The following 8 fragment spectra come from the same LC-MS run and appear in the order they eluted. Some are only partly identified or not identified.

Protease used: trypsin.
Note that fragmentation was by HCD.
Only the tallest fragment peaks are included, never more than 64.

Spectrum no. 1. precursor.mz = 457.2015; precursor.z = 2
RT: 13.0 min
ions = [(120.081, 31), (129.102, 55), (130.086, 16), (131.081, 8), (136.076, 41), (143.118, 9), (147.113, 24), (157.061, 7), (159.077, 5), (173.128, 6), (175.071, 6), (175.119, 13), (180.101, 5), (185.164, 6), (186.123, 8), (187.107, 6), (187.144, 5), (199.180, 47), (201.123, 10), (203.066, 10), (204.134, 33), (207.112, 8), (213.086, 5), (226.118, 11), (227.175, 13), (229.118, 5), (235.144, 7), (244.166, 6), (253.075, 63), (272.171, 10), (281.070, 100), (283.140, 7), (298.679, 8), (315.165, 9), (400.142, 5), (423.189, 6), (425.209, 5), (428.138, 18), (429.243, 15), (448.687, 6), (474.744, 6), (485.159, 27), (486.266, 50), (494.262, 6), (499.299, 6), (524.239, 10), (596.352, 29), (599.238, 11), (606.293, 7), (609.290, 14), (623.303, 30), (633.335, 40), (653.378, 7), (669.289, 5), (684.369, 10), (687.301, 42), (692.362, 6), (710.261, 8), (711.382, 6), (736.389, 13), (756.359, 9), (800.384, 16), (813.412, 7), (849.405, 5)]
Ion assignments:
* 147.11 = y1 +K
* 204.13 = y2 +G
* 429.24 = y4 +PQ
* 486.27 = y5 +G
* 633.34 = y6 +F
* 281.07 = b2 +C(pyrocam)H
* 428.14 = b3 +F
* 485.16 = b4 +G
* 129.10 = y1-H2O
* 130.09 = y1-NH3
* 186.12 = y2-H2O
* 187.11 = y2-NH3
* 315.17 = y3-NH3
* 253.08 = a2
* 400.14 = a3
* 448.69 = precursor-NH3(2+)
* 226.12 = PQ internal
* 283.14 = GPQ internal
* 120.08 = imm F
ID: C(pyrocam)HFGPQGK
Conf.: 0.75

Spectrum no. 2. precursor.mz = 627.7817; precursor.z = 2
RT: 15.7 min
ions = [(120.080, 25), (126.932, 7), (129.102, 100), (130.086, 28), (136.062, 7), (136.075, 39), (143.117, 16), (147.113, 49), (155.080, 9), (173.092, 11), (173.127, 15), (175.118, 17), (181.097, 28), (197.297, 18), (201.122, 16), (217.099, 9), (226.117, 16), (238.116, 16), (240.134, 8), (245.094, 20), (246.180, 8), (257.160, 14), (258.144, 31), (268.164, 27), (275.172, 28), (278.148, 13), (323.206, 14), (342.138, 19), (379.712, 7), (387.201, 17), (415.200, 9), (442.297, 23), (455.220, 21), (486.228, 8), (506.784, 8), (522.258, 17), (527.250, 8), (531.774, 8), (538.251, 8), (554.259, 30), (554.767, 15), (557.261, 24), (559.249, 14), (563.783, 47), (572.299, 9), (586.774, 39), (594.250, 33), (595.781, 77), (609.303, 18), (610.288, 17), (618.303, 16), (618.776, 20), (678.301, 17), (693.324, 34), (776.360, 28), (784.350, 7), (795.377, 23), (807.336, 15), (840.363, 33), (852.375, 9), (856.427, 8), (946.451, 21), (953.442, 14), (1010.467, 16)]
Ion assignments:
* 147.11 = y1 +K
* 275.17 = y2 +Q
* 840.36 = y7
* 953.44 = y8 +I
* 1010.47 = y9 +G
* 554.26 = y10(2+) +P
* 245.09 = b2 +M(ox)P
* 415.20 = b4 +GI
* 129.10 = y1-H2O
* 130.09 = y1-NH3
* 257.16 = y2-H2O
* 258.14 = y2-NH3
* 181.10 = b2-CH4SO
* 238.12 = b3-CH4SO
* 217.10 = a2
* 595.78 = precursor-CH4SO(2+)
* 618.78 = precursor-H2O(2+)
* 268.16 = PGI internal
ID: M(ox)PGIMVGM(diox)DQK
Conf.: 0.45
Runners-up: M(ox)PGIM(diox)VGMDQK, probability 0.40
These differ only in where the modification sits.

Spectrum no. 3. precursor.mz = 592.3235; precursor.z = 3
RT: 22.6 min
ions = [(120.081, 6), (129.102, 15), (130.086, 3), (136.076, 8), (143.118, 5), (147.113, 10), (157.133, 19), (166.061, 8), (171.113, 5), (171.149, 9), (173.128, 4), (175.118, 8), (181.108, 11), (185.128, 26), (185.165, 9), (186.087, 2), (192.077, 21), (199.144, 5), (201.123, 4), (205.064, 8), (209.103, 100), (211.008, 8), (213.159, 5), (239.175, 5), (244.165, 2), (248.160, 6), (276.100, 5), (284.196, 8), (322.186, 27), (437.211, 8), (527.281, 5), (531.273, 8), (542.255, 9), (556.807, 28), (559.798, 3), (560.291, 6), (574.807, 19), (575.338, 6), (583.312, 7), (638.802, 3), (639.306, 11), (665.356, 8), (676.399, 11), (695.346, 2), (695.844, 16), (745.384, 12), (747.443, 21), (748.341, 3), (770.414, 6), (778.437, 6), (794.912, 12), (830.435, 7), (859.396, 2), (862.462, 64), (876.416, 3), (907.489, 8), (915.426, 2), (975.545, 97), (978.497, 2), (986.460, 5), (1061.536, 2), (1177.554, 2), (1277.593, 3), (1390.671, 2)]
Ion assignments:
* 147.11 = y1 +K
* 248.16 = y2 +T
* 531.27 = y5 +GPE
* 638.80 = y12(2+)
* 695.35 = y13(2+) +L
* 185.13 = b2 +IA
* 284.20 = b3 +V
* 129.10 = y1-H2O
* 130.09 = y1-NH3
* 157.13 = a2
* 639.31 = y12(2+) isotope
* 695.84 = y13(2+) isotope
ID: IAVVLTDGKQSEGPETK isolated at M+3
Conf.: 0.80
Runners-up: IAVVLTDGKQ(deam)SEGPETK isolated at M+2, probability 0.10
Deamidation and a 13C precursor both add about 1 Da.

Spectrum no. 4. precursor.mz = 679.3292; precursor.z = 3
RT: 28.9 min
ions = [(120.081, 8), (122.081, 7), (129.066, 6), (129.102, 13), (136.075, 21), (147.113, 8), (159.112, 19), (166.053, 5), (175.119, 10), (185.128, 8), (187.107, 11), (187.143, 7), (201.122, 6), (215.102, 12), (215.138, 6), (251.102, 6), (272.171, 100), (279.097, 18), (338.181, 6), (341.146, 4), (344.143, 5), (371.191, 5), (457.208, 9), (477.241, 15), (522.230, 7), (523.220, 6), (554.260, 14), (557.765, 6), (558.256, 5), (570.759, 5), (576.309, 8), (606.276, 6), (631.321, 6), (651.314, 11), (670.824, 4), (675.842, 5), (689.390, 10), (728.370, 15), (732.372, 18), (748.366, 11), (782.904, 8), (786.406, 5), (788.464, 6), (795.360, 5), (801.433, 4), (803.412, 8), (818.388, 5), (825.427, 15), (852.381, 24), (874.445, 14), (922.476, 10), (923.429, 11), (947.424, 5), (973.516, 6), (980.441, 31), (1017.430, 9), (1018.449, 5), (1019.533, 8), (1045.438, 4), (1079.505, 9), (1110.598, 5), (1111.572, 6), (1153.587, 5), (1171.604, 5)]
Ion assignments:
* 175.12 = y1 +R
* 272.17 = y2 +P
* 631.32 = y5 +PFD
* 728.37 = y6 +P
* 825.43 = y7 +P
* 922.48 = y8 +P
* 1019.53 = y9 +P
* 803.41 = y14(2+)
* 215.10 = b2 +AE(me)
* 344.14 = b3 +E
* 1017.43 = b9
* 606.28 = b11(2+) +PP
* 187.11 = a2
* 457.21 = PPFD internal
* 554.26 = PPPFD internal
* 651.31 = PPPPFD internal
* 120.08 = imm F
ID: AE(me)ESEEKEAPPPPPFDPR
Conf.: 0.80

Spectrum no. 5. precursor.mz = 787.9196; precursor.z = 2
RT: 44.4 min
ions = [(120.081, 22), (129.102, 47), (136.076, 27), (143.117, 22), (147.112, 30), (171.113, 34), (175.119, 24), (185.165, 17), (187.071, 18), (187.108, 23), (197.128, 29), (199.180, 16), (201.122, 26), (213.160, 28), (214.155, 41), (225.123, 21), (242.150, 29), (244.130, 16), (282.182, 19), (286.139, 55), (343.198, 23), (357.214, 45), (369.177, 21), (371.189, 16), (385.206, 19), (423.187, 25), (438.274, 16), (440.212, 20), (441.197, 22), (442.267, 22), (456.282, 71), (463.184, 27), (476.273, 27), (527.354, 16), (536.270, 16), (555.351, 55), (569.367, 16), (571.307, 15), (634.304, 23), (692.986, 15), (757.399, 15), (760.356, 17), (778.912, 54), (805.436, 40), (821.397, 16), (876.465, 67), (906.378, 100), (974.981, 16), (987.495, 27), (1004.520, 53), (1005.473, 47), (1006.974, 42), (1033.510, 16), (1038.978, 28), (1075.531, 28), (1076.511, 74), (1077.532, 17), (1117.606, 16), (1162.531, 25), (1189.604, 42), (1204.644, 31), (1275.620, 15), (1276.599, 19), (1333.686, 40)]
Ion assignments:
* 147.11 = y1 +K
* 634.30 = y6
* 1005.47 = y9 +EQ(deam)L
* 1076.51 = y10 +A
* 1189.60 = y11 +I
* 171.11 = b2 +VA
* 286.14 = b3 +D
* 385.21 = b4 +V
* 129.10 = y1-H2O
* 244.13 = y2-H2O
* 143.12 = a2
* 357.21 = a4
ID: VADVIAEQ(deam)LGVESDK isolated at M+1
Conf.: 0.70

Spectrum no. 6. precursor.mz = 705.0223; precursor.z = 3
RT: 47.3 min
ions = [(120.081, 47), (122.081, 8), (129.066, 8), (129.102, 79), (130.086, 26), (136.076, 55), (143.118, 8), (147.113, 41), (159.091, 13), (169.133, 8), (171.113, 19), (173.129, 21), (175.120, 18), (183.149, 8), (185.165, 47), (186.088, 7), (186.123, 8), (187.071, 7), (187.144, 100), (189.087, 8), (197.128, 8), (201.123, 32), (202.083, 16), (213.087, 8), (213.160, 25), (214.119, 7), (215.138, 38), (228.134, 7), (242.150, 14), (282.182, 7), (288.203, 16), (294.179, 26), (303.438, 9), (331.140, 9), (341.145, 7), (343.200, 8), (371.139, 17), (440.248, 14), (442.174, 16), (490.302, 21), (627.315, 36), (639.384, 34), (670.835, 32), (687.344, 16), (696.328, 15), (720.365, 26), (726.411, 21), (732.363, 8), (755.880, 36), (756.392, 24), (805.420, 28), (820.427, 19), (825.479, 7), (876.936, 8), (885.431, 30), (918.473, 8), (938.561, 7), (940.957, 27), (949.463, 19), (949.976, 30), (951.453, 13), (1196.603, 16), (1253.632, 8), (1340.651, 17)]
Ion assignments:
* 147.11 = y1 +K
* 294.18 = y2 +F
* 197.13 = y3(2+) +V
* 490.30 = y4 +P
* 1196.60 = y10
* 1253.63 = y11 +G
* 627.32 = y11(2+)
* 1340.65 = y12 +S
* 670.84 = y12(2+)
* 720.37 = y13(2+) +V
* 755.88 = y14(2+) +A
* 805.42 = y15(2+) +V
* 885.43 = y16(2+) +C(cam)
* 949.46 = y17(2+) +Q
* 215.14 = b2 +TL
* 343.20 = b3 +Q
* 129.10 = y1-H2O
* 130.09 = y1-NH3
* 940.96 = y17-NH3(2+)
* 187.14 = a2
* 143.12 = VA-CO internal
* 171.11 = VA internal
* 242.15 = LQ internal
* 331.14 = C(cam)VA internal
* 120.08 = imm F
ID: TLQC(cam)VAVSGPTHDQQPVFK isolated at M+1
Conf.: 0.99
Bond coverage: 12 of 18; Order not shown by the fragments: T1-L2, P10-Q15

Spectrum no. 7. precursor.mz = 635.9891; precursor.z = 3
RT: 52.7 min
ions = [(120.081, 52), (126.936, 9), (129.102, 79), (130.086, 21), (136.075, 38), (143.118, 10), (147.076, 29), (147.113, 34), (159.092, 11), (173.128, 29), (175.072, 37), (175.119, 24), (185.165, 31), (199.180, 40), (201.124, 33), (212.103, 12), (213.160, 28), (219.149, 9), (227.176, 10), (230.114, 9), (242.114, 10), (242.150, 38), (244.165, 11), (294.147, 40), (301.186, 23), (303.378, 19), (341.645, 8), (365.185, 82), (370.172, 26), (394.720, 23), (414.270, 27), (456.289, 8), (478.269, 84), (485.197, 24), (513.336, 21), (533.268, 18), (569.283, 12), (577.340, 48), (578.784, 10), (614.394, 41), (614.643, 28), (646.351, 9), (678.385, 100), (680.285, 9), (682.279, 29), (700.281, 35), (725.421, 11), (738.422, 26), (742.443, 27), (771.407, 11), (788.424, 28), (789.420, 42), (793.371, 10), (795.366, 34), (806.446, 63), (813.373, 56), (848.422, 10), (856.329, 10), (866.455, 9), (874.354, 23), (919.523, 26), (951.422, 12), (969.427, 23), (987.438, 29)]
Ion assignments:
* 147.11 = y1 +K
* 294.15 = y2 +M(ox)
* 365.19 = y3 +A
* 478.27 = y4 +I
* 577.34 = y5 +V
* 678.39 = y6 +T
* 806.45 = y7 +Q
* 919.52 = y8 +L
* 789.42 = y15(2+)
* 866.46 = y17(2+) +PG
* 175.07 = b2 +SS
* 874.35 = b10
* 987.44 = b11 +L
* 129.10 = y1-H2O
* 130.09 = y1-NH3
* 301.19 = y3-CH4SO
* 414.27 = y4-CH4SO
* 513.34 = y5-CH4SO
* 742.44 = y7-CH4SO
* 788.42 = y7-H2O
* 394.72 = y7-H2O(2+)
* 969.43 = b11-H2O
* 147.08 = a2
* 173.13 = TV-CO internal
* 185.17 = VI-CO internal
* 199.18 = LL-CO internal
* 201.12 = TV internal
* 212.10 = QT-H2O internal
* 213.16 = VI internal
* 227.18 = LL internal
* 230.11 = QT internal
* 242.11 = SPG internal
* 242.15 = LQ internal
* 370.17 = PGSQ internal
* 485.20 = PGSQN(deam) internal
ID: SSPGSQN(deam)GTGLLQTVIAM(ox)K
Conf.: 0.90
Precursor error: -3.1 ppm; Bond coverage: 11 of 18; Order not shown by the fragments: P3-G4, S5-G10

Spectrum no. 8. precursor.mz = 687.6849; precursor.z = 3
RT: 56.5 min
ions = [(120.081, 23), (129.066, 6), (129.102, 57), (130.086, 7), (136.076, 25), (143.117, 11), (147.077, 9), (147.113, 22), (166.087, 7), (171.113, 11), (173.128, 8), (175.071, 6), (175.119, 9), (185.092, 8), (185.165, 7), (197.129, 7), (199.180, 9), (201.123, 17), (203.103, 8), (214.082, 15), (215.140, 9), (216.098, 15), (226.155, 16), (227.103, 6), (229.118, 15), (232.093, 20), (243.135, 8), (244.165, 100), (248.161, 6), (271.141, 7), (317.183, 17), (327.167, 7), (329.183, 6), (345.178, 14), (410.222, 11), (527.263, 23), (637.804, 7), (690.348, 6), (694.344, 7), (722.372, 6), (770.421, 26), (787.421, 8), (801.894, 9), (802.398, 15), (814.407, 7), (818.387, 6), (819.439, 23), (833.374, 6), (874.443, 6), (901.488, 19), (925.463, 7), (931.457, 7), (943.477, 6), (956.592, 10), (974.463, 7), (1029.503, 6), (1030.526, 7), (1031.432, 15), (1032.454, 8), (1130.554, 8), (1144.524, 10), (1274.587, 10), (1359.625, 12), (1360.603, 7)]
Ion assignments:
* 147.11 = y1 +K
* 244.17 = y2 +P
* 770.42 = y6
* 1029.50 = y9 +SGD
* 1130.55 = y10 +T
* 1274.59 = y12 +GS
* 637.80 = y12(2+)
* 694.34 = y13(2+) +L
* 801.89 = y15(2+) +SQ
* 943.48 = y18(2+) +GLL
* 175.07 = b2 +SS
* 232.09 = b3 +G
* 345.18 = b4 +L
* 129.10 = y1-H2O
* 130.09 = y1-NH3
* 226.16 = y2-H2O
* 527.26 = y4-H2O
* 214.08 = b3-H2O
* 327.17 = b4-H2O
* 147.08 = a2
* 317.18 = a4
* 329.18 = LSQ internal
* 802.40 = y15(2+) isotope
ID: SSGLLSQLGSTSGDPKWDPK isolated at M+1
Conf.: 0.99
Bond coverage: 11 of 19; Order not shown by the fragments: S6-Q7, G9-S10, S12-D14, P15-D18